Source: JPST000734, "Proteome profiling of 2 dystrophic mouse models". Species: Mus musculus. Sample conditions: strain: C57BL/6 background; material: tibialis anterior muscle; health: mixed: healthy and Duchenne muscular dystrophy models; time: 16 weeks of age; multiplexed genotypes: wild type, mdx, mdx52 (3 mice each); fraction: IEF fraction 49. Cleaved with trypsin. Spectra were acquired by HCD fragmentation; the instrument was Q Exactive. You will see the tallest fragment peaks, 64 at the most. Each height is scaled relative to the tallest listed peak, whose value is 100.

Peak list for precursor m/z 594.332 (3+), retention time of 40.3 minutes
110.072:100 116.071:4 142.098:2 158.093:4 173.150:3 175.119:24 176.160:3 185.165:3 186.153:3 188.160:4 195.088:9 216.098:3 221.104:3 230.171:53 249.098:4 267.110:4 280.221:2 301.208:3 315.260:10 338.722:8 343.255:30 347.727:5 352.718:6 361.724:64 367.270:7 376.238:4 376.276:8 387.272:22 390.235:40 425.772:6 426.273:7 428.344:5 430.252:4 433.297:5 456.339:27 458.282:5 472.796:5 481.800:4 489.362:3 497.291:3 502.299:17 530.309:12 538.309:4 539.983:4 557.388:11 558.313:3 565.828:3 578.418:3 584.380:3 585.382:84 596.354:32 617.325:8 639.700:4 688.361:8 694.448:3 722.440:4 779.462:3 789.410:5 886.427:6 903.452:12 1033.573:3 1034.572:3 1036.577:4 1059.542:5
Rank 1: (tmt)-LIEHGVNTADDLVR 99%
Modified residues: a TMT 6/10/11-plex tag on the N-terminus; Molecular formula: C74[13C]4H130N21[15N]O25; Theoretical neutral mass: 1779.9682 Da; Bond coverage: 12 of 13; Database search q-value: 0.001; Protein's organism: Mus musculus; Precursor neutral mass: 1779.974 Da; Order not shown by the fragments: L12-V13
Assignments: y1 +R 175.119, y3 +LV 387.272, y4 +D 502.299, y5 +D 617.325, y6 +A 688.361, y7 +T 789.410, y8 +N 903.452, y10 +GV 1059.542, b1 +(tmt)-L 343.255, b2 +I 456.339, b3 +E 585.382, b4 +H 722.440, b4++ 361.724, b5 +G 779.462, b5++ 390.235, y1-NH3 158.093, y8-NH3 886.427, b4-H2O++ 352.718, b8-H2O++ 538.309, a1 315.260, a2 428.344, a3 557.388, a4 694.448, internal HG 195.088, internal NT 216.098, internal EH-H2O 249.098, internal EH 267.110, H immonium 110.072, cleaved tag 230.171